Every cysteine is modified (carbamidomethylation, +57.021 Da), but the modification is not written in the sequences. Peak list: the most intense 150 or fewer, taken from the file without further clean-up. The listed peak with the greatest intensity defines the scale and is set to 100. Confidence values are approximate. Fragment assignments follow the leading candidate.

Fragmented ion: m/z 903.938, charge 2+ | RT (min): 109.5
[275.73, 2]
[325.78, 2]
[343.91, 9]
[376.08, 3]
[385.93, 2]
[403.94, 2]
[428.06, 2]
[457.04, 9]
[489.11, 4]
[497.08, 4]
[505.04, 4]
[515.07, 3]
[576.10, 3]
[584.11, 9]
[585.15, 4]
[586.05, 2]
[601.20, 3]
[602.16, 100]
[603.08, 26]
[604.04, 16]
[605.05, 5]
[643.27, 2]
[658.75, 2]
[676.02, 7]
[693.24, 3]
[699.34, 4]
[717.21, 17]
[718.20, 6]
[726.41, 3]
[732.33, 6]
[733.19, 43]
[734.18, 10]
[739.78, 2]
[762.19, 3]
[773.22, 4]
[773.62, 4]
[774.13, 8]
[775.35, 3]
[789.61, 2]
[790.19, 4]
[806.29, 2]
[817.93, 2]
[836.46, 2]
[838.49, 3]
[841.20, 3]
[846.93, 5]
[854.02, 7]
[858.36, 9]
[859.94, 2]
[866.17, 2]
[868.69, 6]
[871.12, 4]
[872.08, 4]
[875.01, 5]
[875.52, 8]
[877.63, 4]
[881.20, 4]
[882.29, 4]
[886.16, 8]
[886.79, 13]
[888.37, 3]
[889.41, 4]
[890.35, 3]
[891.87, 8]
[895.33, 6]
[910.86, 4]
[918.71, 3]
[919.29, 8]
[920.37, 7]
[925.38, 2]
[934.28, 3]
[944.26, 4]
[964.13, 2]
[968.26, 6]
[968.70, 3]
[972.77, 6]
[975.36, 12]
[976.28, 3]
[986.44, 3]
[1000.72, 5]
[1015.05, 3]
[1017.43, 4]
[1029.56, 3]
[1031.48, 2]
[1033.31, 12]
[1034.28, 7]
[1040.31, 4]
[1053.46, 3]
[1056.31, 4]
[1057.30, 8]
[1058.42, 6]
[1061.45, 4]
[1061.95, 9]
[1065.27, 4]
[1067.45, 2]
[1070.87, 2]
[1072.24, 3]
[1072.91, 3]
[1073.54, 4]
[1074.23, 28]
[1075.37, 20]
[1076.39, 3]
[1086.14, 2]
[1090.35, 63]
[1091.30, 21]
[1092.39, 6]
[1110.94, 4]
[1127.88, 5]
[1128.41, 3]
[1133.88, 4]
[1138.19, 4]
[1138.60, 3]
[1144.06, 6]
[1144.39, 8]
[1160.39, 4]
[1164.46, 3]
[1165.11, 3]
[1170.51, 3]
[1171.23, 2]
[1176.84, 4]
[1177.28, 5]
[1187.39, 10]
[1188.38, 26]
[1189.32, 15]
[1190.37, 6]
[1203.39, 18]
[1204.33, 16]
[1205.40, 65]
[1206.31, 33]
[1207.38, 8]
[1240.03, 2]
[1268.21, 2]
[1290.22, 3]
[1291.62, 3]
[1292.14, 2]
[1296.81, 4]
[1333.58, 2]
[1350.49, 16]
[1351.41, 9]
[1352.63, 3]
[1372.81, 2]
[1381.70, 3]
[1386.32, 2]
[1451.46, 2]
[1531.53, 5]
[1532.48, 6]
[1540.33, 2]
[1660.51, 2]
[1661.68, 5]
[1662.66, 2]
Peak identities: 505.04 [y4]; 602.16 [y5]; 733.19 [y6]; 919.29 [y7]; 1033.31 [y8]; 1090.35 [y9]; 1203.39 [y10]; 1350.49 [y11]; 343.91 [b3]; 457.04 [b4]; 717.21 [b6]; 888.37 [b8]; 1074.23 [b9]; 1205.40 [b10]; 1531.53 [b13]; 584.11 [y5-H2O]; 1056.31 [b9-H2O]; 1057.30 [b9-NH3]; 1187.39 [b10-H2O]; 1188.38 [b10-NH3]; 576.10 [a5]; 603.08 [y5 isotope]; 718.20 [b6 isotope]; 734.18 [y6 isotope]; 1034.28 [y8 isotope]; 1058.42 [b9-NH3 isotope]; 1075.37 [b9 isotope]; 1091.30 [y9 isotope]; 1189.32 [b10-NH3 isotope]; 1204.33 [y10 isotope]; 1206.31 [b10 isotope]; 1351.41 [y11 isotope]; 1532.48 [b13 isotope]
Peptide call: DIDIFLGNWMPTQEK, probability 99%
Molecular formula: C82H123N19O25S
Monoisotopic mass: 1805.8658 Da
Share of listed intensity explained: 57%
Neutral mass: 1805.861 Da
Residues whose order the peaks leave open: D1-D3, T12-Q13, E14-K15

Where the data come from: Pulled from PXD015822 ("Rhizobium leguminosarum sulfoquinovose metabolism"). organism=Rhizobium cf. leguminosarum. Conditions of this sample: material: whole cell lysate; treatment: sulfoquinovose. For digestion, trypsin was used. Fragment spectra were generated by CID and measured on LTQ Orbitrap Elite. Low-resolution MS/MS; allow 0.5 m/z on fragment masses.